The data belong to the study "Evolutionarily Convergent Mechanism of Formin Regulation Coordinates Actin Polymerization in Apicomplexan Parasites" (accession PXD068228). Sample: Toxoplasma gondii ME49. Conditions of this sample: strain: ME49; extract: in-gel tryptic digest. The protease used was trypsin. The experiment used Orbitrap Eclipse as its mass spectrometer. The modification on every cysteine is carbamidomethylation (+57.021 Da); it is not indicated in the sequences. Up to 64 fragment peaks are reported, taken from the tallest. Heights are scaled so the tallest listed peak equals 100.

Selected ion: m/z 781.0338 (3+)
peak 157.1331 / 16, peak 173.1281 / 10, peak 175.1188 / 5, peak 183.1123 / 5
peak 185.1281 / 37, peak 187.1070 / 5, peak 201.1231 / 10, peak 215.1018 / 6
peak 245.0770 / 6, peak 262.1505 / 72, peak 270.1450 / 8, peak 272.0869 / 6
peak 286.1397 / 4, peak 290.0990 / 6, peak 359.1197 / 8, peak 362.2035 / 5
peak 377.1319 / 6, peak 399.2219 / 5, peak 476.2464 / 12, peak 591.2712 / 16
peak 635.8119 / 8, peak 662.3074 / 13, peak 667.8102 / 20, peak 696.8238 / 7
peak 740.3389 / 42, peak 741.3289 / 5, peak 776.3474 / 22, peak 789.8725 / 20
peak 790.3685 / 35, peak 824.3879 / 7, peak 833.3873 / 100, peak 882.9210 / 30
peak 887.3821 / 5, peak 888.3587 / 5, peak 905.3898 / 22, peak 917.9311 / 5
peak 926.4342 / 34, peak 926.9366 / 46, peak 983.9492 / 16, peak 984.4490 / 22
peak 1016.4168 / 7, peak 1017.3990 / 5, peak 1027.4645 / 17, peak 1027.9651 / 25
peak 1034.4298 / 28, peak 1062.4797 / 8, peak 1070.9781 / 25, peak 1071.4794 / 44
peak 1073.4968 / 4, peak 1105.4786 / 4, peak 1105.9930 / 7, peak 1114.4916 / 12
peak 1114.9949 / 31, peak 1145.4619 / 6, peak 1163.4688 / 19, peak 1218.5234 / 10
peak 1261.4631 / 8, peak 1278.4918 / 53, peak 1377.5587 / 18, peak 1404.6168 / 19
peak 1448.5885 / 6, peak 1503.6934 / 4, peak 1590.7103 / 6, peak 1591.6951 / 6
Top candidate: LSSSDSVSVSSSQSGRPTTGGDSR
ID confidence: 99%
Other possibilities: none
Monoisotopic mass: 2340.0789 Da; Precursor error: +0.3 ppm; Explained intensity: 64%; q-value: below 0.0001; Source protein: Dihydrolipoamide acetyltransferase component of pyruvate dehydrogenase complex (PDHE2, S8GMY7); Taxon: Toxoplasma gondii; Precursor neutral mass: 2340.080 Da; Residues the ladder does not order: S11-R16, P17-D22
Marked peaks: {"a2": 173.1281, "y1": 175.1188, "b2-H2O": 183.1123, "int(SV)": 187.1070, "b2": 201.1231, "y2": 262.1505, "b3-H2O": 270.1450, "int(SSD-H2O)": 272.0869, "int(SSD)": 290.0990, "y14++": 696.8238, "y15++": 740.3389, "b16++": 776.3474, "y16++": 789.8725, "y8": 790.3685, "y17-H2O++": 824.3879, "y17++": 833.3873, "y18++": 882.9210, "y19-NH3++": 917.9311, "y19++": 926.4342, "y19++ 13C": 926.9366, "y20++": 983.9492, "y20++ 13C": 984.4490, "y21++": 1027.4645, "y21++ 13C": 1027.9651, "y22-NH3++": 1062.4797, "y22++": 1070.9781, "y22++ 13C": 1071.4794, "y11-NH3": 1073.4968, "y23-H2O++": 1105.4786, "y23-NH3++": 1105.9930, "y23++": 1114.4916, "y23++ 13C": 1114.9949}